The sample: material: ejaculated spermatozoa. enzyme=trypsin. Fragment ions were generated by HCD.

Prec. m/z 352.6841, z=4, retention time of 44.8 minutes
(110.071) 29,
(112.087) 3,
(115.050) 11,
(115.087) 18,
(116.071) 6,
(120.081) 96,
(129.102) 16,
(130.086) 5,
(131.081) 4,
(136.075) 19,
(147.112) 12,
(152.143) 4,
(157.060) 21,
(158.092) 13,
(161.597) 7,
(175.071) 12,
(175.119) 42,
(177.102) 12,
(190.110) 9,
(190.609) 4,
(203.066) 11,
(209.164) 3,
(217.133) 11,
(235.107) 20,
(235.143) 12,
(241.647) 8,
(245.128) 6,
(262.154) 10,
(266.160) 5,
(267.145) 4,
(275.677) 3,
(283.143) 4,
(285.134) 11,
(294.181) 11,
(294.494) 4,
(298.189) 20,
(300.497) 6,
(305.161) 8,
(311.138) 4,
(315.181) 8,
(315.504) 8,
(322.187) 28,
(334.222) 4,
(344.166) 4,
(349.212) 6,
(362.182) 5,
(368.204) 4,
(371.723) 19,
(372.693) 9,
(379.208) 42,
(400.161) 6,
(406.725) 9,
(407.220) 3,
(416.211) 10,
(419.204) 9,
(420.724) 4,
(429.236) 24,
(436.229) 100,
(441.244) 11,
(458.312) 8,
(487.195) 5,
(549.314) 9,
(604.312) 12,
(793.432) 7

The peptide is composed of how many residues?
12 residues long.

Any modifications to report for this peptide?
None to report.

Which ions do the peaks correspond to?
y1 +R 175.12; y2 +F 322.19; y2 2+ 161.60; y3 +G 379.21; y3 2+ 190.11; y4 +G 436.23; y5 +L 549.31; y7 +PF 793.43; b2 +SD 203.07; b4 +FH 487.20; y1-NH3 158.09; y2-NH3 305.16; y3-NH3 362.18; y4-NH3 419.20; a2 175.07; internal GG 115.05; internal PF-CO 217.13; internal PF 245.13; internal HK 266.16; internal FH 285.13; internal DFH 400.16; Imm-H 110.07; Imm-R-NH3 112.09; Imm-F 120.08

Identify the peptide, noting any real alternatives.
- SDFHKPFLGGFR: 0.99

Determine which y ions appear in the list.
y1, y2, y3, y4, y5 and y7.

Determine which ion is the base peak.
The peak at m/z 436.229 is the ion y4, which here means the last 4 residues (GGFR), charge 1+.

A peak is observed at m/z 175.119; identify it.
The ion y1 accounts for m/z 175.119: the last residue (R), charge 1+.

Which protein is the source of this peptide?
IQ motif and ubiquitin-like domain-containing protein (IQUB, Q8NA54), residues 246 to 257.